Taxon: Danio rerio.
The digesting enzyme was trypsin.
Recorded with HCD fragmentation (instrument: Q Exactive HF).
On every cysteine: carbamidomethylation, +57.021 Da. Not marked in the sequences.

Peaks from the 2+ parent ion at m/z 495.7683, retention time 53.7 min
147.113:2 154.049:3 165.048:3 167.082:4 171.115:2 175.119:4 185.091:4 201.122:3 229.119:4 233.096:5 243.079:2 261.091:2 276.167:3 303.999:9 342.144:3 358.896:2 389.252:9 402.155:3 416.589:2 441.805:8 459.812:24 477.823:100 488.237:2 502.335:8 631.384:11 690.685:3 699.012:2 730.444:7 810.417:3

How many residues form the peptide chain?
8 residues.

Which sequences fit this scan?
EMVEIITR
Assignment confidence: confident, 99%

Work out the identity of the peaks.
y_1 (175.12); a_2 (233.10); b_2-H2O (243.08); b_2 (261.09); y_2 (276.17); b_3-H2O (342.14); y_3 (389.25); y_4 (502.34); y_5 (631.38); y_6 (730.44)

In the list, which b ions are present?
b2.

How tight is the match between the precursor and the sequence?
The calculated m/z equals 495.7681; accordingly, the error equals +0.5 ppm.

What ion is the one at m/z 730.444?
m/z 730.444 is due to y_6, that is, the last 6 residues (VEIITR), charge 1+.